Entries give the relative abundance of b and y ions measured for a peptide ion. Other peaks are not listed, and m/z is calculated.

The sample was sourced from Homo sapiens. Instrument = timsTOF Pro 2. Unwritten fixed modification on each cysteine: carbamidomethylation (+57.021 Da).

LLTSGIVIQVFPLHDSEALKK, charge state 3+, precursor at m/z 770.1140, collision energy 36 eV
227.175 -> 413 (b_2)
275.208 -> 264 (y_2)
328.223 -> 539 (b_3)
388.292 -> 356 (y_3)
459.329 -> 115 (y_4)
472.277 -> 276 (b_5)
569.317 -> 700 (y_10(2+))
585.361 -> 643 (b_6)
588.372 -> 574 (y_5)
642.851 -> 402 (y_11(2+))
675.404 -> 126 (y_6)
684.429 -> 574 (b_7)
692.385 -> 539 (y_12(2+))
756.414 -> 333 (y_13(2+))
812.956 -> 264 (y_14(2+))
817.469 -> 115 (b_15(2+))
862.491 -> 299 (y_15(2+))
925.572 -> 126 (b_9)
927.489 -> 264 (y_8)
947.543 -> 276 (y_17(2+))
991.060 -> 999 (y_18(2+))
1017.567 -> 666 (b_19(2+))
1041.583 -> 678 (y_19(2+))
1137.626 -> 643 (y_10)
1284.695 -> 402 (y_11)
1383.763 -> 126 (y_12)
1624.906 -> 138 (y_14)

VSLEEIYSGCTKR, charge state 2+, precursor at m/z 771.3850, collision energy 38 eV
404.262 -> 250 (y_3)
429.234 -> 999 (b_4)
558.277 -> 974 (b_5)
564.292 -> 437 (y_4)
621.314 -> 287 (y_5)
671.361 -> 562 (b_6)
708.346 -> 712 (y_6)
834.424 -> 125 (b_7)
871.409 -> 812 (y_7)
984.493 -> 812 (y_8)
1113.536 -> 612 (y_9)
1242.578 -> 762 (y_10)
1355.662 -> 537 (y_11)
1442.694 -> 387 (y_12)

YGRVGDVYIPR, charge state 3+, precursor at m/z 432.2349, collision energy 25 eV
272.172 -> 318 (y_2)
385.256 -> 364 (y_3)
548.319 -> 999 (y_4)
566.317 -> 170 (y_10(2+))
647.388 -> 256 (y_5)
648.310 -> 635 (b_6)
747.378 -> 496 (b_7)
910.442 -> 170 (b_8)

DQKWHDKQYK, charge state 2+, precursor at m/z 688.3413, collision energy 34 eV
244.093 -> 208 (b_2)
310.176 -> 728 (y_2)
372.188 -> 708 (b_3)
558.267 -> 999 (b_4)
681.357 -> 416 (y_5)
695.326 -> 749 (b_5)
810.353 -> 916 (b_6)
818.416 -> 229 (y_6)
1004.495 -> 562 (y_7)

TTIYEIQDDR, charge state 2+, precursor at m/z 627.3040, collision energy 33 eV
290.146 -> 278 (y_2)
316.187 -> 233 (b_3)
405.173 -> 677 (y_3)
479.250 -> 577 (b_4)
533.231 -> 533 (y_4)
608.293 -> 255 (b_5)
646.315 -> 621 (y_5)
775.358 -> 122 (y_6)
938.421 -> 999 (y_7)
1051.505 -> 289 (y_8)
1152.553 -> 333 (y_9)

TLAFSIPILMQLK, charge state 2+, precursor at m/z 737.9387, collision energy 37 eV
215.139 -> 409 (b_2)
260.197 -> 67 (y_2)
286.176 -> 514 (b_3)
388.255 -> 224 (y_3)
433.245 -> 52 (b_4)
519.296 -> 414 (y_4)
520.277 -> 252 (b_5)
632.380 -> 181 (y_5)
633.361 -> 171 (b_6)
745.464 -> 157 (y_6)
842.517 -> 999 (y_7)
843.497 -> 281 (b_8)
955.601 -> 285 (y_8)
956.582 -> 247 (b_9)
1042.633 -> 619 (y_9)
1087.622 -> 119 (b_10)
1189.701 -> 243 (y_10)
1260.738 -> 71 (y_11)
1373.823 -> 114 (y_12)

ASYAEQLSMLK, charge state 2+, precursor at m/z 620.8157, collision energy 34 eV
260.197 -> 371 (y_2)
322.140 -> 495 (b_3)
391.237 -> 396 (y_3)
393.177 -> 322 (b_4)
478.269 -> 999 (y_4)
591.353 -> 512 (y_5)
719.412 -> 314 (y_6)
763.362 -> 91 (b_7)
848.455 -> 471 (y_7)
919.492 -> 743 (y_8)
981.435 -> 305 (b_9)
1082.555 -> 371 (y_9)
1169.587 -> 206 (y_10)

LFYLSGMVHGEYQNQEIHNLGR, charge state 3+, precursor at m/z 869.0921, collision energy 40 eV
261.160 -> 999 (b_2)
298.667 -> 552 (y_5(2+))
345.224 -> 70 (y_3)
424.223 -> 524 (b_3)
459.267 -> 189 (y_4)
483.759 -> 265 (y_8(2+))
537.307 -> 140 (b_4)
540.781 -> 335 (y_9(2+))
596.326 -> 286 (y_5)
604.810 -> 349 (y_10(2+))
624.339 -> 154 (b_5)
686.342 -> 251 (y_11(2+))
709.410 -> 363 (y_6)
750.863 -> 154 (y_12(2+))
812.401 -> 154 (b_7)
820.382 -> 70 (b_14(2+))
838.453 -> 196 (y_7)
847.903 -> 293 (y_14(2+))
897.438 -> 224 (y_15(2+))
962.958 -> 342 (y_16(2+))
991.469 -> 210 (y_17(2+))
1034.984 -> 678 (y_18(2+))
1048.528 -> 154 (b_9)
1080.554 -> 265 (y_9)
1091.526 -> 245 (y_19(2+))
1173.058 -> 398 (y_20(2+))
1208.613 -> 251 (y_10)
1371.676 -> 140 (y_11)
1500.719 -> 84 (y_12)
1525.714 -> 189 (b_13)
1557.740 -> 140 (y_13)
1694.799 -> 70 (y_14)

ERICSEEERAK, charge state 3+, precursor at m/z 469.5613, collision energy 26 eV
187.629 -> 999 (y_3(2+))
280.136 -> 269 (b_4(2+))
286.151 -> 186 (b_2)
374.251 -> 154 (y_3)
381.193 -> 314 (y_6(2+))
399.235 -> 301 (b_3)
503.294 -> 512 (y_4)
504.724 -> 320 (y_8(2+))
559.266 -> 371 (b_4)
561.266 -> 70 (y_9(2+))
595.267 -> 173 (b_9(2+))
632.336 -> 487 (y_5)
639.317 -> 186 (y_10(2+))
646.298 -> 211 (b_5)
761.379 -> 333 (y_6)
775.340 -> 147 (b_6)
848.411 -> 64 (y_7)
904.383 -> 359 (b_7)

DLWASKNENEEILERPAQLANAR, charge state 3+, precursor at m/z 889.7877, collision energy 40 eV
415.198 -> 475 (b_3)
420.738 -> 164 (y_8(2+))
431.236 -> 426 (y_4)
486.235 -> 655 (b_4)
498.789 -> 655 (y_9(2+))
544.320 -> 377 (y_5)
563.310 -> 999 (y_10(2+))
573.267 -> 557 (b_5)
676.394 -> 164 (y_12(2+))
701.362 -> 377 (b_6)
740.915 -> 426 (y_13(2+))
862.458 -> 180 (y_15(2+))
926.979 -> 410 (y_16(2+))
984.001 -> 786 (y_17(2+))
996.570 -> 328 (y_9)
1048.048 -> 688 (y_18(2+))
1062.521 -> 688 (b_18(2+))
1091.564 -> 164 (y_19(2+))
1127.083 -> 508 (y_20(2+))
1211.604 -> 164 (b_21(2+))

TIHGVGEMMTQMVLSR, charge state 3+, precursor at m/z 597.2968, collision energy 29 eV
375.235 -> 348 (y_3)
474.303 -> 999 (y_4)
478.720 -> 166 (b_9(2+))
508.288 -> 151 (b_5)
565.309 -> 182 (b_6)
605.344 -> 696 (y_5)
694.352 -> 711 (b_7)
733.403 -> 348 (y_6)
825.392 -> 741 (b_8)
834.450 -> 575 (y_7)
965.491 -> 696 (y_8)
1185.539 -> 348 (b_11)